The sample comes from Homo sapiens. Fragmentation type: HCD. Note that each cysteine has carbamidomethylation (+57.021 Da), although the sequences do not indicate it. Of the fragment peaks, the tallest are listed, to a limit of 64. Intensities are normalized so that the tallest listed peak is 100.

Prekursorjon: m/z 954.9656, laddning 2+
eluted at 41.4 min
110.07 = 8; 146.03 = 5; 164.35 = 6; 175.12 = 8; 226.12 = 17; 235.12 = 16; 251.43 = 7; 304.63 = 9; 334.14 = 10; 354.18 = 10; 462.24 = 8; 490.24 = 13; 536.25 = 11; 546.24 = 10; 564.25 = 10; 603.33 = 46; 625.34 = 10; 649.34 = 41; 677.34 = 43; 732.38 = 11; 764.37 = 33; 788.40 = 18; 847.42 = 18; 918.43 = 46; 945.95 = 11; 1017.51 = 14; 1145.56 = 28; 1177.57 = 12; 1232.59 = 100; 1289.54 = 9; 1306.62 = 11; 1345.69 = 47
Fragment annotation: {"y12+": 1232.59, "y13+": 1345.69, "y8+": 918.43, "y5+": 603.33, "b7+": 677.34, "a7+": 649.34, "b8+": 764.37, "y11+": 1145.56, "y17++": 847.42, "b16++": 788.40, "int PH": 235.12, "y9+": 1017.51, "y4+": 490.24, "b13+": 1177.57, "y6+": 732.38, "b14+": 1306.62, "y10-NH3++": 536.25, "precursor-H2O++": 945.95, "b6-H2O+": 546.24, "b6+": 564.25, "y3+": 334.14, "imm(H)": 110.07}
Likeliest peptide: SQGGPHLSGAVGEEIRPSM
How sure: 99%
Mods: none
Protein's organism: Homo sapiens
Measured neutral mass: 1907.917 Da
Residues whose order the peaks leave open: S1-Q2, G3-H6, G9-A10, G12-E13, P17-M19